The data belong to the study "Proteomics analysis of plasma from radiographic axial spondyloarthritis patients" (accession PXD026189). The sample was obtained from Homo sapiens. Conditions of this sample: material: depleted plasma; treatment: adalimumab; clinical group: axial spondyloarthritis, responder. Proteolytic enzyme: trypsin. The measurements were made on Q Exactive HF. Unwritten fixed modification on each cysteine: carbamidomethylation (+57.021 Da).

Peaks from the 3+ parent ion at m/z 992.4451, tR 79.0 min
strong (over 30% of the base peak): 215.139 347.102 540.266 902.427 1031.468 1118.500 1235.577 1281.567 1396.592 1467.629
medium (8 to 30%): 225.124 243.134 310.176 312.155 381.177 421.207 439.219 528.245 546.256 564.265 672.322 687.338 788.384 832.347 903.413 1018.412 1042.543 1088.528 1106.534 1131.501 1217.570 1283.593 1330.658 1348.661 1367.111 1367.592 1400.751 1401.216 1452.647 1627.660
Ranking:
#1 ELSSFIDKGQ(deam)ELCADYSENTFTEYK 90%
PTMs: deamidation on Q10; Molecular formula: C130H191N29O49S; Error: +2.3 ppm; Bonds covered: 16 of 24; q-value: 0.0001; Protein match: Vitamin D-binding protein (GC, P02774); Position in protein: 395-419; Neutral mass: 2974.313 Da; Residues the ladder does not order: E1-L2, S3-F5, I6-Q10, Y24-K25
Assignments: 310.176 y2, 439.219 y3, 540.266 y4, 687.338 y5, 788.384 y6, 902.427 y7, 1031.468 y8, 1118.500 y9, 1281.567 y10, 1396.592 y11, 1467.629 y12, 1627.660 y13, 243.134 b2, 564.265 b5, 1106.534 b10, 1235.577 b11, 1348.661 b12, 421.207 y3-H2O, 225.124 b2-H2O, 312.155 b3-H2O, 546.256 b5-H2O, 1088.528 b10-H2O, 1217.570 b11-H2O, 1330.658 b12-H2O, 215.139 a2, 347.102 int CAD